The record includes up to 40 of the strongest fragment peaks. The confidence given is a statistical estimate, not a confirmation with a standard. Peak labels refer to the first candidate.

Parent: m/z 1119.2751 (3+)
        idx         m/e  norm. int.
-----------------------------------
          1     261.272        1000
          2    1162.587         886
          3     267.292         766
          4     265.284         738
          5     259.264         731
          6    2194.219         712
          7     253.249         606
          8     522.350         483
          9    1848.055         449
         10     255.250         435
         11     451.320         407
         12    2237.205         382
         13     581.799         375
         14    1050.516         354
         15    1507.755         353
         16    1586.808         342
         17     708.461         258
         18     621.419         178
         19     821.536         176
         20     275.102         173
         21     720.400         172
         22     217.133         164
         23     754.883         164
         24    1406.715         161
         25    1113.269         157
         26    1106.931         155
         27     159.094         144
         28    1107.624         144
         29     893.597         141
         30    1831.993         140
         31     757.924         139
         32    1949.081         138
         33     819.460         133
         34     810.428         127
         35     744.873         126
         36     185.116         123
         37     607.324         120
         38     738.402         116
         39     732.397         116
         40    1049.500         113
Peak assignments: 1162.59 b8; 2194.22 y19; 522.35 y2; 451.32 y1; 1507.76 b11; 1586.81 b12-H2O; 708.46 y4; 621.42 y3; 821.54 y5; 1406.72 b10; 1113.27 precursor-H2O^3; 1049.50 b7
Suggested sequence: (tmtpro)-TSDPTQDLPFTPLLSPSSSTSALSVAK(tmtpro)
Chance of being right: 90%
Modifications: a TMTpro tag on the N-terminus and a TMTpro tag on K27
Formula: C136[13C]14H245N31[15N]4O50
Calculated monoisotopic mass: 3354.8056 Da
Precursor error: -0.6 ppm
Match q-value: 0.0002
Protein match: Protein TANC2 (Tanc1, G3H8L1)
Location: 450-476
Observed mass: 3354.803 Da

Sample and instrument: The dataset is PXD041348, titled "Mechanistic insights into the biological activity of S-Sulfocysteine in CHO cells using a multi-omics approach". Biological source: Cricetulus griseus. Sample conditions: run type: fraction series; strain: CHO-K1 GS; material: cells; extract: tryptic peptides, high pH reversed-phase fraction; fraction: fraction 4. Peptides were generated by digestion with trypsin. The data come from timsTOF Pro.